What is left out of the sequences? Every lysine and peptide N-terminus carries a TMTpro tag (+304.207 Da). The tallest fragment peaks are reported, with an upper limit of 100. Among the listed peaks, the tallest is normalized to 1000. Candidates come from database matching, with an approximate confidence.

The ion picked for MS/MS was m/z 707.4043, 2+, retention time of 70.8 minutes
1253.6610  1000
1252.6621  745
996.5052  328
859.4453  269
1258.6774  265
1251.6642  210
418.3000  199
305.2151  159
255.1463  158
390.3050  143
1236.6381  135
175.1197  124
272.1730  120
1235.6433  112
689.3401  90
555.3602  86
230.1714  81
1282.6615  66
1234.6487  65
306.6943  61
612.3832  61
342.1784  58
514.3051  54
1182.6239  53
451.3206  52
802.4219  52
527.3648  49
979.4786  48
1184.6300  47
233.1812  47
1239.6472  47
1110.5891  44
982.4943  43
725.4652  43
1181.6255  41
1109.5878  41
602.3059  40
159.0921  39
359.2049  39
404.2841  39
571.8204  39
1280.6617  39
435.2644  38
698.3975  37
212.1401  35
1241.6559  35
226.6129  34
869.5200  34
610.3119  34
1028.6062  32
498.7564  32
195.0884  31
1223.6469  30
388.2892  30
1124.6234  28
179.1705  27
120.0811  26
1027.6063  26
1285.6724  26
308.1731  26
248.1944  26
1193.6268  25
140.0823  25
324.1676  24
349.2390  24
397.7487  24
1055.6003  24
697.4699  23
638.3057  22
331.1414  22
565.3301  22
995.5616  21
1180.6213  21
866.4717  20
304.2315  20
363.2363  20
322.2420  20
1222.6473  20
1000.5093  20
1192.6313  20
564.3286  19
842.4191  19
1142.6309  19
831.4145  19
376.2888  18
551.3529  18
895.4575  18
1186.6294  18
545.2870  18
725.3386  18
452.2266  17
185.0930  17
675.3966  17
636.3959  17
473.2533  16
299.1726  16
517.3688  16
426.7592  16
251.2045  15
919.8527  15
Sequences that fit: {"LHGISGWSPR": "99%"}
Mods: only the fixed ones; Formula: C58[13C]7H101N17[15N]2O16; Precursor mass error: +6.4 ppm; Matched intensity: 38%; Backbone bonds with an ion: 9 of 9; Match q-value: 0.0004; From protein: Contactin-associated protein 1 (Cntnap1, O54991)
Identified fragments:
159.0921	imm. W
175.1197	y1+
255.1463	y2-NH3+
272.1730	y2+
305.2151	tag ion
308.1731	int(HGI)
331.1414	int(SGW)
342.1784	y3-NH3+
359.2049	y3+
390.3050	a1+
397.7487	b5-H2O++
418.3000	b1+
435.2644	b6++
498.7564	y9++
527.3648	a2+
545.2870	y4+
555.3602	b2+
571.8204	b8++
602.3059	y5+
612.3832	b3+
689.3401	y6+
697.4699	a4+
698.3975	precursor-H2O++
725.4652	b4+
802.4219	y7+
842.4191	y8-NH3+
859.4453	y8+
869.5200	b6+
979.4786	y9-NH3+
996.5052	y9+
1027.6063	a7+
1028.6062	a7+ 13C
1055.6003	b7+
1124.6234	b8-H2O+
1142.6309	b8+

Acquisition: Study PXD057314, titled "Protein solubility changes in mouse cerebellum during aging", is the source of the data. Organism: Mus musculus. Experimental condition: run type: fraction series; material: cerebellum; fraction: 20. For digestion, trypsin was used. Spectra were recorded on Orbitrap Exploris 480 using HCD fragmentation.